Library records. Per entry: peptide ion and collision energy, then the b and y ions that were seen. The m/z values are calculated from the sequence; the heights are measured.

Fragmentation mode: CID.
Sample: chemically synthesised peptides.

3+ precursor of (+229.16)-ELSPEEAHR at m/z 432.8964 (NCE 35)
156.593	2	y2(2+)
175.119	22	y1
192.111	2	y3(2+)
256.632	5	y4(2+)
312.178	15	y2
321.154	3	y5(2+)
359.213	9	b1
369.680	100	y6(2+)
383.215	27	y3
413.196	17	y7(2+)
469.738	4	y8(2+)
472.297	2	b2
512.258	32	y4
559.329	98	b3
561.785	16	b8(2+)
641.300	20	y5
738.353	11	y6
785.424	6	b5
914.467	1	b6
985.504	1	b7

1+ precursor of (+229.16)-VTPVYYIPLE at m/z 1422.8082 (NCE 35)
430.286	2	b2
626.407	6	b4
789.471	15	b5
952.534	48	b6
993.529	1	y8
1065.618	100	b7
1094.577	1	y9
1162.671	1	b8
1275.755	9	b9

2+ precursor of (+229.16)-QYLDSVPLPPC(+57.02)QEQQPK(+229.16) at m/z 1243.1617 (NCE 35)
358.229	2	b1
376.276	1	y1
473.328	13	y2
521.292	6	b2
601.387	1	y3
634.376	7	b3
670.845	4	y9(2+)
729.446	3	y4
749.403	42	b4
775.914	1	y11(2+)
836.435	32	b5
858.488	3	y5
868.964	2	y13(2+)
935.504	50	b6
986.547	2	y6
1032.556	8	b7
1145.640	53	b8
1146.578	25	y7
1243.630	3	y8
1339.746	5	b10
1340.683	100	y9
1453.767	2	y10
1550.820	72	y11
1649.888	3	y12
1736.920	14	y13
1756.878	2	b13
1851.947	3	y14
1884.936	2	b14

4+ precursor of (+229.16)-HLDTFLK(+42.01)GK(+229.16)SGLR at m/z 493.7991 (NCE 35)
175.119	2	y1
240.660	2	b2(2+)
298.174	29	b3(2+)
339.552	21	y7(3+)
345.224	1	y3
348.698	17	b4(2+)
367.229	17	b1
376.220	2	b7(3+)
377.247	22	y8(3+)
395.261	3	y5(2+)
422.232	18	b5(2+)
423.772	93	y6(2+)
426.269	13	y9(3+)
432.257	5	y4
459.952	7	y10(3+)
478.774	22	b6(2+)
480.313	14	b2
508.824	100	y7(2+)
514.313	4	b9(3+)
563.827	16	b7(2+)
565.366	99	y8(2+)
592.337	1	b8(2+)
595.340	9	b3
638.901	30	y9(2+)
689.424	33	y10(2+)
696.388	12	b4
746.938	11	y11(2+)
803.480	1	y12(2+)
843.456	10	b5
956.540	4	b6

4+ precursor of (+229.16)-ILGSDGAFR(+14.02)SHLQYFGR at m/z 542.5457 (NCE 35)
175.119	1	y1
232.140	3	y2
335.669	3	y5(2+)
343.254	5	b1
379.209	11	y3
392.211	9	y6(2+)
393.212	4	y9(3+)
442.235	4	y10(3+)
456.338	14	b2
460.741	2	y7(2+)
462.256	13	b11(3+)
465.914	3	y11(3+)
484.921	90	y12(3+)
499.951	13	b12(3+)
504.257	2	y8(2+)
513.360	8	b3
523.264	6	y13(3+)
552.274	1	y14(3+)
571.281	2	y15(3+)
580.835	2	b9(2+)
589.315	2	y9(2+)
596.991	5	b14(3+)
600.392	4	b4
608.976	3	y16(3+)
624.351	2	b10(2+)
646.014	1	b15(3+)
662.849	15	y10(2+)
665.021	2	b16(3+)
670.331	30	y5
692.880	100	b11(2+)
698.368	5	y11(2+)
715.419	27	b5
726.878	14	y12(2+)
749.422	21	b12(2+)
772.440	6	b6
783.415	4	y6
784.392	10	y13(2+)
813.452	3	b13(2+)
827.908	1	y14(2+)
843.477	2	b7
856.419	1	y15(2+)
912.961	1	y16(2+)

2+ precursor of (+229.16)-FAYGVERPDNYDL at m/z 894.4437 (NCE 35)
377.239	7	b1
448.276	7	b2
526.790	4	b7(2+)
611.339	6	b3
632.830	64	b9(2+)
668.361	5	b4
689.851	9	b10(2+)
706.328	2	y12(2+)
736.315	4	y6
767.429	7	b5
771.383	7	b11(2+)
828.896	100	b12(2+)
896.472	2	b6
1021.458	2	y8
1052.573	3	b7
1120.527	1	y9
1177.548	4	y10
1264.652	2	b9
1340.612	4	y11
1411.649	5	y12

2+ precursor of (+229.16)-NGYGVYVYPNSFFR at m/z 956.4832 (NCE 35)
322.187	2	y2
344.213	18	b1
401.235	21	b2
469.256	3	y3
515.261	3	y8(2+)
556.288	6	y4
564.298	34	b3
621.319	58	b4
646.327	1	y10(2+)
670.331	5	y5
674.838	3	y11(2+)
720.388	78	b5
756.370	2	y12(2+)
767.383	96	y6
784.880	1	y13(2+)
883.451	90	b6
930.447	82	y7
982.520	93	b7
1029.515	48	y8
1145.583	100	b8
1192.579	97	y9
1242.636	1	b9
1291.647	16	y10
1348.668	61	y11
1356.679	5	b10
1443.711	3	b11
1511.732	13	y12
1568.753	30	y13
1590.779	3	b12
1737.847	12	b13

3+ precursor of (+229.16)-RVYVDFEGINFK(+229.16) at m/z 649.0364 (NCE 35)
262.176	1	y2(2+)
324.705	2	b3(2+)
374.239	2	b4(2+)
375.739	1	y4(2+)
376.276	18	y1
431.753	100	b5(2+)
468.771	1	y6(2+)
505.287	8	b6(2+)
523.344	23	y2
569.808	38	b7(2+)
598.319	53	b8(2+)
599.819	1	y8(2+)
637.387	42	y3
654.861	6	b9(2+)
711.883	38	b10(2+)
730.885	1	y10(2+)
747.471	2	b4
750.471	3	y4
785.417	12	b11(2+)
807.493	14	y5
862.498	4	b5
936.535	2	y6
1009.567	2	b6
1083.604	17	y7
1138.609	5	b7
1195.631	8	b8
1308.715	2	b9

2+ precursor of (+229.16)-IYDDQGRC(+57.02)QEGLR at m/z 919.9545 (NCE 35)
343.254	8	b1
345.224	10	y3
474.267	2	y4
506.318	5	b2
552.272	27	y9(2+)
602.326	3	y5
609.786	19	y10(2+)
619.295	1	b8(2+)
621.345	55	b3
667.299	2	y11(2+)
683.325	1	b9(2+)
736.371	100	b4
747.846	4	b10(2+)
748.831	3	y12(2+)
762.356	8	y6
776.357	3	b11(2+)
832.899	17	b12(2+)
864.430	4	b5
975.479	2	y8
1077.553	5	b7
1103.537	54	y9
1218.564	24	y10
1365.642	1	b9
1494.684	10	b10
1496.655	1	y12
1664.790	6	b12

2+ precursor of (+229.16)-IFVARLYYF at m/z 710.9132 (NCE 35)
329.150	10	y2
343.254	31	b1
408.768	24	b5(2+)
465.310	11	b6(2+)
490.323	18	b2
539.790	2	y8(2+)
546.842	45	b7(2+)
589.391	24	b3
605.297	4	y4
628.374	100	b8(2+)
660.428	12	b4
761.398	5	y5
816.529	4	b5
832.435	16	y6
929.613	3	b6
931.504	23	y7
1078.572	83	y8
1092.677	13	b7
1255.740	3	b8

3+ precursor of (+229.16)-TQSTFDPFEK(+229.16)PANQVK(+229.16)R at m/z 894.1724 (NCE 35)
331.218	3	b1
459.276	3	b2
472.796	2	y6(2+)
532.377	1	y2
546.308	3	b3
647.356	4	b4
699.951	29	y8(2+)
759.504	3	y4
764.472	6	y9(2+)
794.425	5	b5
838.006	4	y10(2+)
868.967	2	b11(2+)
873.547	7	y5
886.533	41	y11(2+)
904.485	1	b12(2+)
909.452	100	b6
944.584	3	y6
961.507	1	b13(2+)
1017.580	3	y13(2+)
1025.536	3	b14(2+)
1041.637	18	y7
1111.620	3	y15(2+)
1153.573	2	b8
1175.650	1	y16(2+)
1253.699	10	b16(2+)
1282.615	5	b9
1398.895	1	y8
1772.058	1	y11